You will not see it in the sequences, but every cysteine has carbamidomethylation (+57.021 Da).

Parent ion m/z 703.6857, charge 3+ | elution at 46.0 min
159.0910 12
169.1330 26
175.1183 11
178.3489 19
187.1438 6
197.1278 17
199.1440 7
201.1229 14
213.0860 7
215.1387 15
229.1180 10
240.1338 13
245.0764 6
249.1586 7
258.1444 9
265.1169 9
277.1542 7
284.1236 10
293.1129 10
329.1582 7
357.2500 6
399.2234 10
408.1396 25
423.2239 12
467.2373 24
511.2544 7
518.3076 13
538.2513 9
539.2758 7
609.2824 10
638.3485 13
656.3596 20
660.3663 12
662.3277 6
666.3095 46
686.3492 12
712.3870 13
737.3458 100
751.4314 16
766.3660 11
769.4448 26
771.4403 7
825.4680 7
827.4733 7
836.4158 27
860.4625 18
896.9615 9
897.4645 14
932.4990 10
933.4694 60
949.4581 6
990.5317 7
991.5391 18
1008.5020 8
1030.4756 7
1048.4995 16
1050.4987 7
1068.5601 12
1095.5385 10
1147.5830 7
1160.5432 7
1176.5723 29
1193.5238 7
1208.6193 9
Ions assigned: 737.3458 -> y7; 933.4694 -> y9; 666.3095 -> y6; 1176.5723 -> b10; 836.4158 -> y8; 769.4448 -> b7; 169.1330 -> internal-PV-CO; 408.1396 -> internal-YED; 467.2373 -> y9^2+; 656.3596 -> b6; 197.1278 -> internal-PV; 1048.4995 -> y10; 751.4314 -> b7-H2O; 201.1229 -> internal-EV-CO; 240.1338 -> b2-H2O; 638.3485 -> b6-H2O; 423.2239 -> y3; 293.1129 -> internal-YE; 932.4990 -> b8; 229.1180 -> internal-EV; 609.2824 -> y5; 399.2234 -> internal-GIEV; 265.1169 -> internal-YE-CO; 258.1444 -> b2; 538.2513 -> y4; 539.2758 -> b5-H2O; 277.1542 -> internal-IY; 249.1586 -> internal-IY-CO; 1030.4756 -> y10-H2O; 213.0860 -> internal-DP; 511.2544 -> internal-PVAGAD; 245.0764 -> internal-ED
Suggested sequence: EKGIEVIYEDPVAGADFEK - 99%
Elemental formula: C95H145N21O33
Monoisotopic mass: 2108.0314 Da
Precursor error: +1.8 ppm
Share of listed intensity explained: 66%
Bonds covered: 12 of 18
Precursor neutral mass: 2108.035 Da
Order not fixed by the main ion series: E1-K2, G3-V6, F17-K19

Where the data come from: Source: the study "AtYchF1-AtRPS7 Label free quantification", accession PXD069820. Sample source (organism): Arabidopsis thaliana. Experimental condition: material: whole seedlings; time: 11 days old. The peptides result from digestion with trypsin. Mass spectrometer Orbitrap Fusion Lumos, fragmentation HCD.